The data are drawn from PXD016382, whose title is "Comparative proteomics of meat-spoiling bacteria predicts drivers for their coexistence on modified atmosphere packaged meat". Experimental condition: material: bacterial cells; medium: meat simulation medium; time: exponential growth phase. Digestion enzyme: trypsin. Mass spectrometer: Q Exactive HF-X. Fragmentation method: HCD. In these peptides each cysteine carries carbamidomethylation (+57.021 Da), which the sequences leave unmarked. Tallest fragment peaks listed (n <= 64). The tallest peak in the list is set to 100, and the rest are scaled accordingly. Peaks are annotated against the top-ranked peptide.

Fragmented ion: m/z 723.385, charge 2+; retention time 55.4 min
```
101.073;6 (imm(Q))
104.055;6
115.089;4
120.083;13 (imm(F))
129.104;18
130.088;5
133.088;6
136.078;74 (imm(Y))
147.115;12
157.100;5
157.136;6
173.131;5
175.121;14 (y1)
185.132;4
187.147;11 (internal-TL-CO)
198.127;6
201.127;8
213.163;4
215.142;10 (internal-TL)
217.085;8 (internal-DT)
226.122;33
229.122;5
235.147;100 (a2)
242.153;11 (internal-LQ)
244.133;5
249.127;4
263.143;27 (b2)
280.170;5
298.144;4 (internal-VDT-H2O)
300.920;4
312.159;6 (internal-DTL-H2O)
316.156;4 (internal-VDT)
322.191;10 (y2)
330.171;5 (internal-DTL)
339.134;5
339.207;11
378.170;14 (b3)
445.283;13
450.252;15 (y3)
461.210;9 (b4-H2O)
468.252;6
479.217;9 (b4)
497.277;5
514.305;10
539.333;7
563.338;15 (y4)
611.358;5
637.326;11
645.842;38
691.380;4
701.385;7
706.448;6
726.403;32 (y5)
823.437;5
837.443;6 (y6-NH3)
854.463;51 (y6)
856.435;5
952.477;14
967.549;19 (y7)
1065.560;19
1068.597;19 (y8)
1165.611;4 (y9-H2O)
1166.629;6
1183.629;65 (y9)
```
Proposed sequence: YVDTLQYLQFR
Est. probability: 99%
Formula: C68H100N16O19; Monoisotopic mass: 1444.7351 Da; Matched intensity: 64%; Bonds covered: 9 of 10; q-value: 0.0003; Precursor neutral mass: 1444.755 Da